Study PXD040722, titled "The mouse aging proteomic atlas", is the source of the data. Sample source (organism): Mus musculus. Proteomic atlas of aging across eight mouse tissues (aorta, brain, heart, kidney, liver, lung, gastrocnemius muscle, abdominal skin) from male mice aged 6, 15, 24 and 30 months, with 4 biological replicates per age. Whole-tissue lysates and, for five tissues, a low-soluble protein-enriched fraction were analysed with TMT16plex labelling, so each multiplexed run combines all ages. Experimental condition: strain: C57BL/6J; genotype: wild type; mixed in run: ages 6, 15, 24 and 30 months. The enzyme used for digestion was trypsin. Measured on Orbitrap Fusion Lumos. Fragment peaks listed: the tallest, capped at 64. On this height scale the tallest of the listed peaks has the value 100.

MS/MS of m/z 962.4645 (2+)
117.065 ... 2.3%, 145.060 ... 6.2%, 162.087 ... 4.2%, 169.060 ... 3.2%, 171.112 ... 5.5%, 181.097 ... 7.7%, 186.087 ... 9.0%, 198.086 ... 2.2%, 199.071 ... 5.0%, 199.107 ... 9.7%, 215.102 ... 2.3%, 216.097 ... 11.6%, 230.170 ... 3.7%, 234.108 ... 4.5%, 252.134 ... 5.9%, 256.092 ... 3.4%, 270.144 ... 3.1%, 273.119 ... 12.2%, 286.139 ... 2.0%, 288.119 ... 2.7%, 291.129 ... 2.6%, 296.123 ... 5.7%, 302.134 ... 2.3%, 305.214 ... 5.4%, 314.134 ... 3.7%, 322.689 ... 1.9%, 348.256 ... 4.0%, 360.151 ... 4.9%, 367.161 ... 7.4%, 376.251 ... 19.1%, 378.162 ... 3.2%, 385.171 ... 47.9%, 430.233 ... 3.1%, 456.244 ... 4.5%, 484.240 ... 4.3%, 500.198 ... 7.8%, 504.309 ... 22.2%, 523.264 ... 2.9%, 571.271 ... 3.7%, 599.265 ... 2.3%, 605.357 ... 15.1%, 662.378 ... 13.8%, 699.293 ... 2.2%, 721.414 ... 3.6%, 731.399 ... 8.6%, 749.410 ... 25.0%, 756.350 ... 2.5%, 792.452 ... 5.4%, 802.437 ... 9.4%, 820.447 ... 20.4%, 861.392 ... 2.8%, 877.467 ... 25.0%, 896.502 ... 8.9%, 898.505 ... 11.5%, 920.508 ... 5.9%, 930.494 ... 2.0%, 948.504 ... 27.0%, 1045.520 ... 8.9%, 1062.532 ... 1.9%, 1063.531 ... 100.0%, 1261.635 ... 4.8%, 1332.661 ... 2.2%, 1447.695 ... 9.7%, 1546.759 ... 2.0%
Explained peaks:
234.11,y2
291.13,y3
378.16,y4
861.39,y9
376.25,b1
504.31,b2
605.36,b3
662.38,b4
749.41,b5
820.45,b6
877.47,b7
948.50,b8
1063.53,b9
1261.64,b11
1332.66,b12
1447.70,b13
1546.76,b14
216.10,y2-H2O
273.12,y3-H2O
360.15,y4-H2O
731.40,b5-H2O
802.44,b6-H2O
930.49,b8-H2O
1045.52,b9-H2O
348.26,a1
721.41,a5
792.45,a6
920.51,a8
117.07,int GS-CO
145.06,int GS
171.11,int PT-CO
181.10,int PT-H2O
186.09,int GQ
199.11,int PT
215.10,int DV
252.13,int PTA-H2O
270.14,int PTA
286.14,int ADV
288.12,int TAD
296.12,int DPT-H2O
302.13,int DVS
314.13,int DPT
385.17,int ADPT
484.24,int PTADV
571.27,int PTADVS
305.21,whole tag
Peptide call: (+304.21)-AQTGSAGADPTADVSGQS
Chance of being right: 0.99
Molecular formula: C71[13C]7H127N21[15N]2O33; Calculated monoisotopic mass: 1922.9142 Da; Bond coverage: 15 of 17; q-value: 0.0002; Species: Mus musculus; Measured neutral mass: 1922.914 Da; Order not shown by the fragments: P10-T11, Q17-S18